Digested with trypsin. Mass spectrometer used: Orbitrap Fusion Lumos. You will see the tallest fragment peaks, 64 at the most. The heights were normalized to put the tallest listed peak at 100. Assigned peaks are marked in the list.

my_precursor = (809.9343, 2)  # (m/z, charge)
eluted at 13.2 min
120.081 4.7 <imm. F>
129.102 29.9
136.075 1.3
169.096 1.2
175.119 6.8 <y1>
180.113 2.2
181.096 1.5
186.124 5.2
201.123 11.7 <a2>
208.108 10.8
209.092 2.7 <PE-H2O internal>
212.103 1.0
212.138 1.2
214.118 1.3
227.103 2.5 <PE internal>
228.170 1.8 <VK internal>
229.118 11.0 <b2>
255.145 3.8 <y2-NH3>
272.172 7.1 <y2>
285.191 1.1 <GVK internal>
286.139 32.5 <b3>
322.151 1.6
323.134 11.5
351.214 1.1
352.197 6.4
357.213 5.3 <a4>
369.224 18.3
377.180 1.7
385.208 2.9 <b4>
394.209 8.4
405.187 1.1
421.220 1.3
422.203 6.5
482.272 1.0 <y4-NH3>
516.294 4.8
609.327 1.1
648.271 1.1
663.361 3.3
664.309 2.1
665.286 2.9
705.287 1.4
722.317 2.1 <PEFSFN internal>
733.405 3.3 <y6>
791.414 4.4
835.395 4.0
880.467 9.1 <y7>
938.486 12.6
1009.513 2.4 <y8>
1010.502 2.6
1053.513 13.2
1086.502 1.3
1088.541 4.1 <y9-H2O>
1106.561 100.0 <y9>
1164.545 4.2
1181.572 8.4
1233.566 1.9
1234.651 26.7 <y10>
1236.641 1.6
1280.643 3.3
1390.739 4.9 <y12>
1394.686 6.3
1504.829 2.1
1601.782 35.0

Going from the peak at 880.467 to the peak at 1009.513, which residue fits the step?
It works out to 129.046, which fits glutamate (E) (residue mass 129.043).

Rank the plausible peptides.
DIGVKPEFSFNIPR
Probability correct: 99%

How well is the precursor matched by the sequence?
By calculation the m/z is 809.9330, which means an error of +1.6 ppm.

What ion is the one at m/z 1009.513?
m/z 1009.513 corresponds to y8, i.e. the last 8 residues (EFSFNIPR), charge 1+.